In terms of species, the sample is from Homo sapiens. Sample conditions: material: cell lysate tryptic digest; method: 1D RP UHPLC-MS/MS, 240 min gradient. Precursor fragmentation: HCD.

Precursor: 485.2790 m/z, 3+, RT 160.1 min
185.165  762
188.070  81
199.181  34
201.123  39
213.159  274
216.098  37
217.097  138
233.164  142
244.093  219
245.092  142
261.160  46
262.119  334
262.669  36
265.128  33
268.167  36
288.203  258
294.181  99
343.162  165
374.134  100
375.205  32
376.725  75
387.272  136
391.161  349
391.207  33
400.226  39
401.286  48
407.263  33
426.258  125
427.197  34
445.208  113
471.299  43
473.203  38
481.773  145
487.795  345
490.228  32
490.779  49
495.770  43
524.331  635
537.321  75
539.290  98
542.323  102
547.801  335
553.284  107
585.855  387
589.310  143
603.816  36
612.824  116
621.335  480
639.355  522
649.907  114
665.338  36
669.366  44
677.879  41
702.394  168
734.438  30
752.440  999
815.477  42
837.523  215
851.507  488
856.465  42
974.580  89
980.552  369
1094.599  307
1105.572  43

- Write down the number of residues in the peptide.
  Its length is 12 residues.

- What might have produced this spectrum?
  VLFNEVLDHVLR
Certainty: 99%
Other contenders: none in contention

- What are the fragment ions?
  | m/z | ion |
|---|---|
| 288.20 | y2 |
| 387.27 | y3 |
| 524.33 | y4 |
| 262.67 | y4++ |
| 639.36 | y5 |
| 752.44 | y6 |
| 376.73 | y6++ |
| 851.51 | y7 |
| 426.26 | y7++ |
| 980.55 | y8 |
| 490.78 | y8++ |
| 1094.60 | y9 |
| 547.80 | y9++ |
| 621.34 | y10++ |
| 677.88 | y11++ |
| 213.16 | b2 |
| 734.44 | y6-H2O |
| 481.77 | y8-H2O++ |
| 539.29 | y9-NH3++ |
| 612.82 | y10-NH3++ |
| 669.37 | y11-NH3++ |
| 185.17 | a2 |
| 216.10 | int NE-CO |
| 233.16 | int LF-CO |
| 244.09 | int NE |
| 261.16 | int LF |
| 262.12 | int FN |
| 343.16 | int NEV |
| 375.21 | int LFN |
| 391.16 | int FNE |
| 490.23 | int FNEV |